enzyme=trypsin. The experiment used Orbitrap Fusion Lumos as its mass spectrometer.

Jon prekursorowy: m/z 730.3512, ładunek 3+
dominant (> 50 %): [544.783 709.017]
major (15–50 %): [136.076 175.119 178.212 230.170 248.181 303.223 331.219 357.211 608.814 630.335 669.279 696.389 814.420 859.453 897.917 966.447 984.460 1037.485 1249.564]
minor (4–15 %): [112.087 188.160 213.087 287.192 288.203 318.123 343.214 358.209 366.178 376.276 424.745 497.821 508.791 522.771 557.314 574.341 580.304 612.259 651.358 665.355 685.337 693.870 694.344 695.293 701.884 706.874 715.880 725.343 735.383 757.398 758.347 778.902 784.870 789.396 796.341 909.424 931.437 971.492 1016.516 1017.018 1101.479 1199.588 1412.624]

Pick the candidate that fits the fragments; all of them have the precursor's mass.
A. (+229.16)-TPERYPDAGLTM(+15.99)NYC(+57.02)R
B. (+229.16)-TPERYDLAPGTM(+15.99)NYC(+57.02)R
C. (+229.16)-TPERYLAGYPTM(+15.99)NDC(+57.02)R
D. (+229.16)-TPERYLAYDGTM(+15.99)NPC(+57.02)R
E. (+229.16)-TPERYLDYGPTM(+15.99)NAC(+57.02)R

Answer: A, (+229.16)-TPERYPDAGLTM(+15.99)NYC(+57.02)R.

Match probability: 99%
Assignments: 709.017: prec-CH4SO 3+ | 544.783: b7 2+ | 1037.485: y9-CH4SO | 230.170: tag ion | 331.219: b1 | 136.076: imm. Y | 696.389: b4-NH3 | 357.211: b4 2+ | 175.119: y1 | 608.814: b9 2+ | 1249.564: y11-CH4SO | 966.447: y8-CH4SO | 859.453: b5-NH3 | 303.223: a1 | 665.355: b10 2+ | 796.341: y6-CH4SO | 695.293: y5-CH4SO | 557.314: b3 | 706.874: b11-H2O 2+ | 318.123: y2-NH3 | 715.880: b11 2+ | 612.259: y4 | 580.304: b8 2+ | 1412.624: y12-CH4SO | 789.396: b12 2+ | 112.087: imm. R-NH3 | 758.347: internal PERYPD | 1199.588: b9-NH3 | 909.424: y7-CH4SO | 1101.479: y9